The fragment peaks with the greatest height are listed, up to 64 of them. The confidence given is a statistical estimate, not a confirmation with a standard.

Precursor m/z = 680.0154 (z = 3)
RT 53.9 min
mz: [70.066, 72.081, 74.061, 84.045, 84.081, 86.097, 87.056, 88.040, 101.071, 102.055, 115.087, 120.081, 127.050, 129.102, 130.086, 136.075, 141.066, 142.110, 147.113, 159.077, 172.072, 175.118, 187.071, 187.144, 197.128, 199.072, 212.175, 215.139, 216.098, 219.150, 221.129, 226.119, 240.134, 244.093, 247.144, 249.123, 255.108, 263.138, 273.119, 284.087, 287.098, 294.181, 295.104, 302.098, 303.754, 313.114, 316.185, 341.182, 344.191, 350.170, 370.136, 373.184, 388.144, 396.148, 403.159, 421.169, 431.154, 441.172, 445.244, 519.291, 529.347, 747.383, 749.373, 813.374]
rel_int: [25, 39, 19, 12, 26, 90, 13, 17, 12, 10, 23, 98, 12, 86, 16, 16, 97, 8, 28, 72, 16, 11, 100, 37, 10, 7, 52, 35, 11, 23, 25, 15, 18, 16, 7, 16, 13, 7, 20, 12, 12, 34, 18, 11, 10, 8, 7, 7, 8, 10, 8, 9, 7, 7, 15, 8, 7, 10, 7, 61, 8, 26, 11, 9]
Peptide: ADGNTLTFTLEKPMPQFK, 90%
Formula: C92H144N22O28S | Calculated mass: 2037.0241 Da | Precursor mass error: +0.1 ppm | Matched intensity: 68%
Fragment ions:
* 70.07 = Imm-P
* 74.06 = y1^2
* 84.05 = Imm-E-H2O
* 84.08 = Imm-K-NH3
* 86.10 = Imm-L/I
* 87.06 = Imm-N
* 88.04 = Imm-D
* 101.07 = Imm-Q
* 102.06 = Imm-E
* 120.08 = Imm-F
* 129.10 = y1-H2O
* 130.09 = y1-NH3
* 147.11 = y1
* 159.08 = a2
* 172.07 = internal GN
* 187.07 = b2
* 187.14 = internal TL-CO
* 197.13 = internal TL-H2O
* 215.14 = internal TL
* 216.10 = a3
* 221.13 = internal TF-CO
* 226.12 = internal PQ
* 244.09 = b3
* 249.12 = internal TF
* 255.11 = internal GNT-H2O
* 273.12 = internal GNT
* 287.10 = internal DGN
* 294.18 = y2
* 316.19 = internal TLT
* 350.17 = internal TFT
* 373.18 = internal PQF
* 388.14 = internal DGNT
* 441.17 = b5-H2O
* 519.29 = y4
* 747.38 = y6

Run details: Organism of origin: Fructobacillus tropaeoli. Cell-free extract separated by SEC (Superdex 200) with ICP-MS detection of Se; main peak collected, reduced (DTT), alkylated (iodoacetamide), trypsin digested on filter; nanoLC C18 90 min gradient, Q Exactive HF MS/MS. Conditions of this sample: strain: CRL 2034; material: cell-free extract; medium: MRSf; time: 24 h growth; extract: size-exclusion chromatography selenium peak fraction, trypsin digest. For digestion, trypsin was used. Acquisition: HCD on Q Exactive HF.